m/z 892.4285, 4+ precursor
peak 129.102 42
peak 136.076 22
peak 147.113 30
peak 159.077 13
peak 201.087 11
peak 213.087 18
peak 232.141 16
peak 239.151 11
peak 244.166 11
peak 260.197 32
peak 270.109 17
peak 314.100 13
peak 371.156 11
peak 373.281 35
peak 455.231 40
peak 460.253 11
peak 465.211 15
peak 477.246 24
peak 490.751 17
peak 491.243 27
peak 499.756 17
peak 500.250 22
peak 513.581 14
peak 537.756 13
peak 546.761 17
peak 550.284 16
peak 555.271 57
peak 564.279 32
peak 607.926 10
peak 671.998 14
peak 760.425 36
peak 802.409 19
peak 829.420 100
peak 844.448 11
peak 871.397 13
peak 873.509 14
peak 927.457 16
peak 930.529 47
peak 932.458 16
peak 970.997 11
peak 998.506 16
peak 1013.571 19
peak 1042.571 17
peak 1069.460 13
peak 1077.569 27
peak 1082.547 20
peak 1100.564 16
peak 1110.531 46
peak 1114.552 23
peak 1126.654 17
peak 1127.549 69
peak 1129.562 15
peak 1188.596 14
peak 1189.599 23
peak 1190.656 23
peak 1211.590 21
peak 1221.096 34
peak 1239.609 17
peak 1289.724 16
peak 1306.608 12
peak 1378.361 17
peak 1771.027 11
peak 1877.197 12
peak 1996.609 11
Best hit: QKQREEQAEPDGTEDADKSAYLM[Oxidation]GLNSADLLK
Confidence in the match: highly likely, 90%
Elemental formula: C148H240N42O58S
Matched intensity: 61%
Backbone bonds with an ion: 14 of 31
Protein match: Myosin-6 (MYH6, P13533)
Taxon: Homo sapiens
Ion assignments:
1127.549: b9
555.271: b9-H2O 2+
930.529: y9
1110.531: b9-NH3
129.102: y1-H2O
455.231: b7-H2O 2+
760.425: y7
373.281: y3
564.279: b9 2+
260.197: y2
147.113: y1
1077.569: y10
491.243: b8-NH3 2+
1114.552: y21 2+
1190.656: y11
136.076: Y immonium
1211.590: y23-H2O 2+
1082.547: y21-CH4SO 2+
1013.571: y10-CH4SO
213.087: internal-PD
499.756: b8 2+
270.109: internal-PDG
1126.654: y11-CH4SO
490.751: b8-H2O 2+
1289.724: y12-CH4SO
998.506: b8
927.457: b7
873.509: y8
871.397: b15 2+
159.077: internal-GT
239.151: b2-H2O
371.156: internal-PDGT
970.997: y18 2+
201.087: internal-AE

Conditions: Organism: Homo sapiens. Proteins were proteolysed with trypsin. Fragmentation: HCD.